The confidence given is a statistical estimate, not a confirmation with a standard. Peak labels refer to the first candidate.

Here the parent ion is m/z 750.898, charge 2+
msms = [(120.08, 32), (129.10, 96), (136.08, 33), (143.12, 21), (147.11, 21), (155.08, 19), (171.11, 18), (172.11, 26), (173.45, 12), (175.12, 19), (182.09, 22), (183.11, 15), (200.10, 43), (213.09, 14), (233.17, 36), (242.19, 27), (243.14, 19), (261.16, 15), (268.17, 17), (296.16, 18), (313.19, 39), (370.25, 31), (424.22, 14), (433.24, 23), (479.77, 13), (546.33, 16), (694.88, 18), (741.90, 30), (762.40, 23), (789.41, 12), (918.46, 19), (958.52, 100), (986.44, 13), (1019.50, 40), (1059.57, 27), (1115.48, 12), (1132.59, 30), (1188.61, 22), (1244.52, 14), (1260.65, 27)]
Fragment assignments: [(129.10, "y1-18"), (147.11, "y1"), (172.11, "a2"), (182.09, "b2-18"), (200.10, "b2"), (243.14, "int IE"), (296.16, "b3-17"), (313.19, "b3"), (424.22, "b4-18"), (433.24, "y4"), (479.77, "y9^2"), (546.33, "y5"), (741.90, "p-18^2"), (762.40, "y7"), (958.52, "y9"), (1059.57, "y10"), (1188.61, "y11")]
Putative IDs: {"QAIETPVTDISAQK": "99%"}
Modifications: none; Theoretical neutral mass: 1499.7831 Da; Stretches of unproven order: Q1-A2, P6-V7, T8-D9, S11-Q13

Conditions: The peptides result from digestion with trypsin. Instrument: Orbitrap Fusion Lumos; fragmentation: HCD.